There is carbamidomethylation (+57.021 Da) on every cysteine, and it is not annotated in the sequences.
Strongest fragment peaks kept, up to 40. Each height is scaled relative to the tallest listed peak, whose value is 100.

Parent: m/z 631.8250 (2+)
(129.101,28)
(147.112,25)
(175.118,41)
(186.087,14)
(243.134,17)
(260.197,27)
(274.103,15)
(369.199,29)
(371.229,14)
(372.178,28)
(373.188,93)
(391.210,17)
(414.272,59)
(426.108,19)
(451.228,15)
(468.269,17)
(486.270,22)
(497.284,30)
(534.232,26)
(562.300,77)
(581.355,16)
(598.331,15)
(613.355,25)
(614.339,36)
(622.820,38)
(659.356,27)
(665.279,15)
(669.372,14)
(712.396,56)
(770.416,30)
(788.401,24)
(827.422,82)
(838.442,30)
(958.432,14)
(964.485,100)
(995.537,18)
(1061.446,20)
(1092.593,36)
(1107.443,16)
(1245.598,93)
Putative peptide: QGIHDMLVHGR
Chance of being right: 0.99
Calculated monoisotopic mass: 1261.6350 Da
Error: +0.4 ppm
Share of listed intensity explained: 33%
Bonds covered: 8 of 10
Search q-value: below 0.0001
Precursor neutral mass: 1261.635 Da
Stretches of unproven order: Q1-G2, H9-G10
Peak identities:
175.118	y1
186.087	b2
369.199	y3
468.269	y4
534.232	b5-NH3
581.355	y5
622.820	p-H2O²⁺
665.279	b6-NH3
712.396	y6
827.422	y7
964.485	y8

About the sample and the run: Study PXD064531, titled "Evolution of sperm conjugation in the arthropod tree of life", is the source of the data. Conditions of this sample: organism: Cuerna striata; material: spermatostyles (pooled from several males); extract: SDS-PAGE gel slice, in-gel tryptic digest; fraction: gel slice 2. Enzymatic digestion was performed using trypsin. Spectra were acquired on Orbitrap Fusion Lumos.